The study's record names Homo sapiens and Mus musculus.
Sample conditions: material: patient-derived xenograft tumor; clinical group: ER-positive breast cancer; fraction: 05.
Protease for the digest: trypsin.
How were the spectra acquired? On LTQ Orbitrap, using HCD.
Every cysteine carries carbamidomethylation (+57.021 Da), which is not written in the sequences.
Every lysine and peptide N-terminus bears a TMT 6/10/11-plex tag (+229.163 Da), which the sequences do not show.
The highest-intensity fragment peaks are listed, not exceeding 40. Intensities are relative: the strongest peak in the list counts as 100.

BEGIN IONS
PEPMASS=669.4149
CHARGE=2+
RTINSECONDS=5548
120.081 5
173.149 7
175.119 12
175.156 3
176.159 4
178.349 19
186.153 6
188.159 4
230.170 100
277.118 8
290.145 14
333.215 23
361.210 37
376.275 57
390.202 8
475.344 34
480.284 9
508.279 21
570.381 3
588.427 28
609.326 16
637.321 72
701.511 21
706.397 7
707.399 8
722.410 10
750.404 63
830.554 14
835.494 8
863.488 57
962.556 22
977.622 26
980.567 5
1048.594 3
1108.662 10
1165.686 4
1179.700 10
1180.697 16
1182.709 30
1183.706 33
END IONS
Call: MFELLVK
Confidence in the match: good, 90%
Alternative assignments: MFEILVK (speculative, 5%)
Leucine and isoleucine cannot be told apart here.
Modifications: only the fixed ones
Chemical formula: C58[13C]8H110N10[15N]2O14S
Error: -3.1 ppm
Bond coverage: 6 of 6
Measured neutral mass: 1336.815 Da
Peak assignments under the best match: {"cleaved tag": 230.170, "b3": 637.321, "b4": 750.404, "y1": 376.275, "b5": 863.488, "b1": 361.210, "y2": 475.344, "y3": 588.427, "y6": 977.622, "a1": 333.215, "b6": 962.556, "y4": 701.511, "b2": 508.279, "a3": 609.326, "y5": 830.554, "a4": 722.410, "a2": 480.284, "a5": 835.494, "FE internal": 277.118, "FEL internal": 390.202, "imm(F)": 120.081}